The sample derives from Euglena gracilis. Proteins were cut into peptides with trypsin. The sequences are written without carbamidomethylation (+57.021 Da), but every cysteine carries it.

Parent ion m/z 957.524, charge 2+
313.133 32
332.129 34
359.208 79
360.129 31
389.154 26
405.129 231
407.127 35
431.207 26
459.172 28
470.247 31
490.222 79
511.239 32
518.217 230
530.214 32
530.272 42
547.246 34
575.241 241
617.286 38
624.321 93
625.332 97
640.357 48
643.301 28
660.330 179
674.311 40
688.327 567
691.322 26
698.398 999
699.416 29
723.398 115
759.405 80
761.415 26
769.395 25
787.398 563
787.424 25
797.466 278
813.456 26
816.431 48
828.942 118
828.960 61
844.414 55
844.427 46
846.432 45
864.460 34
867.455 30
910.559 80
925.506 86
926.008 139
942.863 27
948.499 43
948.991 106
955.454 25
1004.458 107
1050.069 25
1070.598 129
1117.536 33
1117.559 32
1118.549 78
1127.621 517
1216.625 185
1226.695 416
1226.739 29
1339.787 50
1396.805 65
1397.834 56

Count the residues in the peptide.
Its length is 17 residues.

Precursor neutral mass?
From (m/z − 1.00728) × 2 we get 1913.033 Da.

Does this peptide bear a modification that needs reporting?
Yes. To be listed: oxidation on M3.

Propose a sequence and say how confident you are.
WAM(ox)LGIVGCIVPELLAR
Certainty: very high, 99%

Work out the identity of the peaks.
698.398: y6, 797.466: y7, 910.559: y8, 1070.598: y9, 1127.621: y10, 1226.695: y11, 1339.787: y12, 1396.805: y13, 828.960: y15++, 864.460: y16++, 688.327: b6, 787.424: b7, 844.427: b8, 1004.458: b9, 1117.559: b10, 1216.625: b11, 769.395: b7-H2O, 816.431: a8, 925.506: parent-CH4SO++, 948.499: parent-H2O++, 948.991: parent-NH3++, 470.247: internal CIVP, 926.008: parent-CH4SO++ iso1